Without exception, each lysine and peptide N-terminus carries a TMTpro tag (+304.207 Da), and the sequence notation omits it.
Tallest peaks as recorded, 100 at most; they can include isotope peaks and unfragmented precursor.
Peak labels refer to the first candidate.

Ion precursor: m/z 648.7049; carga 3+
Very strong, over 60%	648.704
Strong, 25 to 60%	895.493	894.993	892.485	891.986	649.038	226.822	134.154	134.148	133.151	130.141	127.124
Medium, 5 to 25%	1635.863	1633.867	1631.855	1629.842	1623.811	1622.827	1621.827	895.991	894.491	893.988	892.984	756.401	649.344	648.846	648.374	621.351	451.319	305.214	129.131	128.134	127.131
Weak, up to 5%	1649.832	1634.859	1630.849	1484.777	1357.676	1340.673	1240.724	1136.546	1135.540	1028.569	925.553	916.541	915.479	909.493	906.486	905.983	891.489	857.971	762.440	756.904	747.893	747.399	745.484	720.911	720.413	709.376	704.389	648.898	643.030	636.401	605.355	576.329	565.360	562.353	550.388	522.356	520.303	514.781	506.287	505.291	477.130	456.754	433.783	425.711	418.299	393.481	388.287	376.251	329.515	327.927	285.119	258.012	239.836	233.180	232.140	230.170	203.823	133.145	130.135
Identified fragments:
m/z 451.319: y1
m/z 565.360: y2
m/z 636.401: y3
m/z 915.479: y5
m/z 1028.569: y6
m/z 514.781: y6^2
m/z 1240.724: y8
m/z 720.413: y10^2
m/z 376.251: b1
m/z 505.291: b2
m/z 576.329: b3
m/z 704.389: b4
m/z 916.541: b6
m/z 643.030: prec-NH3^3
m/z 648.704: prec^3
m/z 305.214: tag ion
m/z 127.124: reporter
m/z 127.131: reporter
m/z 128.134: reporter
m/z 129.131: reporter
m/z 130.135: reporter
m/z 130.141: reporter
m/z 133.145: reporter
m/z 133.151: reporter
m/z 134.148: reporter
m/z 134.154: reporter
m/z 649.038: prec^3+i
m/z 720.911: y10^2+i
What it could be:
#1 AEAQVIIEQANK and a sodium ion in place of a proton (+21.982 Da), position not fixed by the fragments (0.40)

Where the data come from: Proteins were proteolysed with trypsin. Which instrument? Orbitrap Fusion Lumos.